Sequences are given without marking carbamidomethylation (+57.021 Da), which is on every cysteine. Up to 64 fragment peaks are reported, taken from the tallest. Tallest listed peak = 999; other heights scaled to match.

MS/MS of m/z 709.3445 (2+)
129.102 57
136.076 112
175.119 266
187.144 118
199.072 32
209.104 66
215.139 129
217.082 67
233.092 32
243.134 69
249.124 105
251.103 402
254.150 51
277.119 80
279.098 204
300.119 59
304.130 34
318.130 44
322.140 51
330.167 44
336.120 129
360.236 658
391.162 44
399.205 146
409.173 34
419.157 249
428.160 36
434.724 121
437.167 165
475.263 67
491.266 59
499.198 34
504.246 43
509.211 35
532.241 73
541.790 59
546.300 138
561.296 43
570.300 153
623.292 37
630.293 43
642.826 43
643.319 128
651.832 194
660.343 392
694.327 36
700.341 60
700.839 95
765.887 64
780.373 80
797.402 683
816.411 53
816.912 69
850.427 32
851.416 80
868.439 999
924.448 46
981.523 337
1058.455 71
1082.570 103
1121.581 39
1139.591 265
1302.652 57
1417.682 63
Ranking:
* DYGTIAHNADGKR	firm
PTMs: none; Error: -0.1 ppm; Share of listed intensity explained: 86%; Bond coverage: 11 of 12; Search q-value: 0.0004; From protein: DUF1573 domain-containing protein (Fjoh_1722, A5FJ62); Location: 49-61; Measured neutral mass: 1416.674 Da; Stretches of unproven order: G11-K12
Matched peaks:
y1: 175.12
y3: 360.24
y4: 475.26
y5: 546.30
y6: 660.34
y7: 797.40
y7²⁺: 399.21
y8: 868.44
y8²⁺: 434.72
y9: 981.52
y9²⁺: 491.27
y10: 1082.57
y10²⁺: 541.79
y11: 1139.59
y11²⁺: 570.30
y12: 1302.65
y12²⁺: 651.83
b2: 279.10
b3: 336.12
b4: 437.17
b10: 1058.46
y6-NH3: 643.32
y7-NH3: 780.37
y8-H2O: 850.43
y8-NH3: 851.42
y11-H2O: 1121.58
y11-H2O²⁺: 561.30
y12-H2O²⁺: 642.83
b4-H2O: 419.16
b5-H2O: 532.24
a2: 251.10
a4: 409.17
prec-H2O²⁺: 700.34
prec-NH3²⁺: 700.84
prec: 1417.68
internal TI-CO: 187.14
internal AH: 209.10
internal TI: 215.14
internal YGT-H2O: 304.13
internal YGT: 322.14
Imm-Y: 136.08

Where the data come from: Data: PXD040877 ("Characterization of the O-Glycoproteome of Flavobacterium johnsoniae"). The origin of the sample is Flavobacterium johnsoniae UW101. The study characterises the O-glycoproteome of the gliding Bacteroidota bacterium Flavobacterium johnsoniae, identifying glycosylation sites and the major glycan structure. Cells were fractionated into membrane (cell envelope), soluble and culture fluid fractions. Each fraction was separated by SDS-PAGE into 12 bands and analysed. Experimental condition: strain: UW101; extract: SDS-PAGE gel bands, trypsin digest. Digestion of the proteins employed trypsin. Measurements were performed with Orbitrap Fusion Lumos as the instrument.